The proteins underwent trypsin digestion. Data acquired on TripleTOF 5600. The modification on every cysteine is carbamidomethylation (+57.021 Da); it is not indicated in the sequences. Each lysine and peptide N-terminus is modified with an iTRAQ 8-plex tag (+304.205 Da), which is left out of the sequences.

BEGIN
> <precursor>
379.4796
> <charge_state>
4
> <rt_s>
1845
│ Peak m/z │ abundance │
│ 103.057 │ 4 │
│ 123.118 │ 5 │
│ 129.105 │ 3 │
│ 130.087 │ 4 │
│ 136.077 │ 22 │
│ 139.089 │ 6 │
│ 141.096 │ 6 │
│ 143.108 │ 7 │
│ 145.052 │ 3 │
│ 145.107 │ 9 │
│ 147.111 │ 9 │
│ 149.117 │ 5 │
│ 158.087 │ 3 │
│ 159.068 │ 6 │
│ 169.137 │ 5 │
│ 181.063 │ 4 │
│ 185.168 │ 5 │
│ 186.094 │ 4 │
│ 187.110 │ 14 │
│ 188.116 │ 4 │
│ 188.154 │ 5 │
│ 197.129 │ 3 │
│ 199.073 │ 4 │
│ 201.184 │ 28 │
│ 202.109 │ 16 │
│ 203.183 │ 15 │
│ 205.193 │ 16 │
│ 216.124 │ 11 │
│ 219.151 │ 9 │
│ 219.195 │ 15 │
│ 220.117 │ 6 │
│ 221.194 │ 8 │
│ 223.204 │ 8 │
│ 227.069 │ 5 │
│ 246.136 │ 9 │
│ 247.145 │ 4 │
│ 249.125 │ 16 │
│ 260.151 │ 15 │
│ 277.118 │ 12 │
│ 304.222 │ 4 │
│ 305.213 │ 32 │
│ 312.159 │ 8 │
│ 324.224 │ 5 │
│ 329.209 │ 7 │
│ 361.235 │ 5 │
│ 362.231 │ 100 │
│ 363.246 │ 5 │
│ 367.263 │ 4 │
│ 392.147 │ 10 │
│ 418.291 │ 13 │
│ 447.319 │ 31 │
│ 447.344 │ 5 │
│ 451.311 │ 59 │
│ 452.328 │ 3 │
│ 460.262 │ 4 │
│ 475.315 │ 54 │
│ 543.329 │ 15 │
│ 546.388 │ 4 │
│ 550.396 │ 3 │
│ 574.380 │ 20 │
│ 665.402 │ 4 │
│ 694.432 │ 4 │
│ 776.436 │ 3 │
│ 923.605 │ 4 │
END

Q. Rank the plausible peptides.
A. GIVFEDVK, confident, 99%

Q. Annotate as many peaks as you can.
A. y1 = 451.311; y2 = 550.396; y3 = 665.402; b1 = 362.231; b2 = 475.315; b3 = 574.380; y4-H2O = 776.436; a2 = 447.319; a3 = 546.388

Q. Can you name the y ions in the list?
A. y1, y2 and y3.

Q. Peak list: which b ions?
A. b1, b2 and b3.

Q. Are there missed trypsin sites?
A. Missed cleavages: none.